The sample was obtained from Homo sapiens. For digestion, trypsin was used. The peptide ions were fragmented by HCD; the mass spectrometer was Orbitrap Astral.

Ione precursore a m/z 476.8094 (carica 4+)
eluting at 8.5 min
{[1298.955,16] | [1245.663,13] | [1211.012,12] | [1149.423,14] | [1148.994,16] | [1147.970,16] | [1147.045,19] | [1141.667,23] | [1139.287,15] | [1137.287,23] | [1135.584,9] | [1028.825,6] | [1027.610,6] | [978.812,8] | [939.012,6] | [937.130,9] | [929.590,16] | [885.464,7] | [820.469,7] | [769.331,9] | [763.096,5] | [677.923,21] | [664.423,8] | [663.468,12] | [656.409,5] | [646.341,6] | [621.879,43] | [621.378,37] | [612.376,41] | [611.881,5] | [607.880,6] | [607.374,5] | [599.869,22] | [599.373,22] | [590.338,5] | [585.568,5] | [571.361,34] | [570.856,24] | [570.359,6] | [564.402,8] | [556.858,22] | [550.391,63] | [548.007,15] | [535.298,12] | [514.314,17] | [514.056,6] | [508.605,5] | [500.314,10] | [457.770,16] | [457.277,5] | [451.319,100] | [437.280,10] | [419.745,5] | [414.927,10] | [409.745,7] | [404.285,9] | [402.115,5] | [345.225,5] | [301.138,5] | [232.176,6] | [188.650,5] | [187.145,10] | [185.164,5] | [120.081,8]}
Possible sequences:
#1 (+304.21)-VQREPLLTLVK(+304.21), probability 99%
Elemental formula: C75[13C]14H156N18[15N]4O22
Theoretical neutral mass: 1903.2116 Da
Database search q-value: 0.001
Precursor neutral mass: 1903.208 Da
Stretches of unproven order: Q2-P5
Interpreted peaks:
y1+: 451.32
y2+: 550.39
y3+: 663.47
b1+: 404.29
b5++: 457.77
b6+: 1027.61
b6++: 514.31
b7++: 570.86
b8++: 621.38
b9++: 677.92
b8-H2O++: 612.38
b7++ isotope: 571.36
b8++ isotope: 621.88